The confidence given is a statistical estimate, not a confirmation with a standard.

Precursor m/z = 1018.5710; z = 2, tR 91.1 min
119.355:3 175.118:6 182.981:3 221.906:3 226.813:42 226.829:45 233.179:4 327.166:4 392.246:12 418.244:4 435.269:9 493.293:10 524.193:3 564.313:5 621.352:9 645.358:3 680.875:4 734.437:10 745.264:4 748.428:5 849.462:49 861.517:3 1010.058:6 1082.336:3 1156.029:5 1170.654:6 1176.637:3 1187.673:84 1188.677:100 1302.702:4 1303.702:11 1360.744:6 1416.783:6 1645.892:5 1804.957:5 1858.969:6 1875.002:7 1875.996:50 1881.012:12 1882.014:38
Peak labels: y1+ at 175.118, internal PTQ at 327.166, b1+ at 392.246, y3-NH3+ at 418.244, y3+ at 435.269, b2+ at 493.293, y4+ at 564.313, b3+ at 621.352, b4+ at 734.437, y6+ at 748.428, b5+ at 849.462, y7+ at 861.517, precursor-NH3++ at 1010.058, y10-NH3+ at 1170.654, y10+ at 1187.673, y10+ iso1 at 1188.677, y11+ at 1302.702
Candidate sequences: {"(tmtpro)-STQLDPTQLAIEFLR": "99%"}
Modifications: a TMTpro tag on the N-terminus
Monoisotopic mass: 2035.1274 Da
Error: +0.0 ppm
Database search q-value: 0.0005
Residues whose order the peaks leave open: P6-Q8, A10-I11, F13-L14

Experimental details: The protease here was trypsin. Acquisition instrument: Orbitrap Fusion Lumos.